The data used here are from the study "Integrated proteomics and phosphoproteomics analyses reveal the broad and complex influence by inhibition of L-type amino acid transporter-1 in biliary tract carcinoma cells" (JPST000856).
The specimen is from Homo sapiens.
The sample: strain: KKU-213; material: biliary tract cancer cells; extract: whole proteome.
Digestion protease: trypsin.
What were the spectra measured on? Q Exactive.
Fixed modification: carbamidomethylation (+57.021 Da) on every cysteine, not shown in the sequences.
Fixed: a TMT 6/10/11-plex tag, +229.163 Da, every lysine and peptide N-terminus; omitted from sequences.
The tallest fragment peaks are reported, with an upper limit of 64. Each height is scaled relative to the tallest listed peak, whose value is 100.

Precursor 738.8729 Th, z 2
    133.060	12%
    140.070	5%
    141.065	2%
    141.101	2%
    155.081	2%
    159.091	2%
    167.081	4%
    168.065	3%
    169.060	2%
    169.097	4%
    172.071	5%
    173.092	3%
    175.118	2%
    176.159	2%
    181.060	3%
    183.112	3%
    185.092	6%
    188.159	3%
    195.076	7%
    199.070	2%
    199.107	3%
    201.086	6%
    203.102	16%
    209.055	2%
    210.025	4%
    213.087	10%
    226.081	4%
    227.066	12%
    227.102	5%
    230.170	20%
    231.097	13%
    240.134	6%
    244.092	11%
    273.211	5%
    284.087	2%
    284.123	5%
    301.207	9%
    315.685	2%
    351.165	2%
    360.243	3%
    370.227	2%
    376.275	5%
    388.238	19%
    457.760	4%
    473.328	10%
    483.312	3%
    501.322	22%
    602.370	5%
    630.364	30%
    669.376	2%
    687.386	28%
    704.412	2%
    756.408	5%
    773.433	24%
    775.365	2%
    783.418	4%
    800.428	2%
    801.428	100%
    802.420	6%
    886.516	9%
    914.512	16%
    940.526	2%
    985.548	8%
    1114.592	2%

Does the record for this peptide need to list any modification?
No modifications to list.

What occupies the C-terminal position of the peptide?
That is asparagine (N).

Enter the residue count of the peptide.
Residue count: 12.

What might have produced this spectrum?
ASLEGNLAETEN, 0.99

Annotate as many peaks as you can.
133.060 (y1); 301.207 (b1); 388.238 (b2); 501.322 (b3); 630.364 (b4); 687.386 (b5); 801.428 (b6); 914.512 (b7); 985.548 (b8); 1114.592 (b9); 244.092 (y2-H2O); 370.227 (b2-H2O); 483.312 (b3-H2O); 669.376 (b5-H2O); 783.418 (b6-H2O); 273.211 (a1); 360.243 (a2); 473.328 (a3); 602.370 (a4); 773.433 (a6); 886.516 (a7); 172.071 (internal GN); 173.092 (internal AE-CO); 201.086 (internal AE); 203.102 (internal ET-CO); 213.087 (internal ET-H2O); 231.097 (internal ET); 230.170 (cleaved tag)